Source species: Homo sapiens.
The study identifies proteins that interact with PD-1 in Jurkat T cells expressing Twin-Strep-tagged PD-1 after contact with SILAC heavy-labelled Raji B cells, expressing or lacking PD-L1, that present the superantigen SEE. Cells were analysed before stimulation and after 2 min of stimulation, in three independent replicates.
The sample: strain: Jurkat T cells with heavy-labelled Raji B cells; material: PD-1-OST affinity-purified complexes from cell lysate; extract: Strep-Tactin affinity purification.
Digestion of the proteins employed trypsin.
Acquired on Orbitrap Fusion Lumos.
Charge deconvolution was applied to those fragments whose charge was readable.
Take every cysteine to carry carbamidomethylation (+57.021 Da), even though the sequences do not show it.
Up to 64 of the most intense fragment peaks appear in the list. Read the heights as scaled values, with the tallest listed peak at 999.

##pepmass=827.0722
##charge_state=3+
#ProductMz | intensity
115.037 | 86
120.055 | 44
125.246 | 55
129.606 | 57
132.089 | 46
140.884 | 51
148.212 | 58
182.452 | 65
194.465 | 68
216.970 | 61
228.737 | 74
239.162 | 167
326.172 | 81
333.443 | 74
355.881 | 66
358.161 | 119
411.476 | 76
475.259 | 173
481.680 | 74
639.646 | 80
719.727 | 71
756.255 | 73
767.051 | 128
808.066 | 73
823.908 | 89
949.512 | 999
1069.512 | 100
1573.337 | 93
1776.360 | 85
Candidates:
1. ETIEDVEEMLNNLPGVTSVHSR[+10.0083]	60%
2. anything else	40%
Labelled peaks: 326.172 = b(3)-H2O, 358.161 = internal IED, 475.259 = y(9)++, 823.908 = y(15)-NH3++, 949.512 = y(9)